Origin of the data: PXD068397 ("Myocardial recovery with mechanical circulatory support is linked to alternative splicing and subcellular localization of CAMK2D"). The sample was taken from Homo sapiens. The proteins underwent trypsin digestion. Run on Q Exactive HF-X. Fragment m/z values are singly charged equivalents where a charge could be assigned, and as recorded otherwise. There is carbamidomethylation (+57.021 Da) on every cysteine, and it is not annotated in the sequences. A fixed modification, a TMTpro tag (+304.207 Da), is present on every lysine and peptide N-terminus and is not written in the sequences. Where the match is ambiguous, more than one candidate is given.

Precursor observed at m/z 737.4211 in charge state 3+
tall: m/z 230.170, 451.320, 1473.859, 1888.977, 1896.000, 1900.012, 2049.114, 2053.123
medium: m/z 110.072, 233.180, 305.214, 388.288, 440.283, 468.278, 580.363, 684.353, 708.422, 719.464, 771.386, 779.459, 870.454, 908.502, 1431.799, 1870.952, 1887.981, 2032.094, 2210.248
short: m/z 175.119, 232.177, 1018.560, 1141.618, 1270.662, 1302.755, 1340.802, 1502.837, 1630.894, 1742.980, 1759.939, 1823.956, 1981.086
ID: YSESVKEAQEK
Certainty: very strong
Elemental formula: C79[13C]21H163N17[15N]6O31
Precursor mass error: +0.1 ppm
Bond coverage: 9 of 10
Protein match: Tropomyosin beta chain (TPM2, P07951)
Protein's organism: Homo sapiens
Observed mass: 2209.241 Da
Residues whose order the peaks leave open: S2-E3
Peak assignments: 451.320: y1, 2210.248: p, 305.214: cleaved tag, 779.459: y4, 468.278: b1, 1431.799: b7, 908.502: y5, 771.386: b4, 580.363: y2, 684.353: b3, 440.283: a1, 870.454: b5, 708.422: y3, 1630.894: b9, 1340.802: y6, 1302.755: b6, 1759.939: b10, 1742.980: y10, 1502.837: b8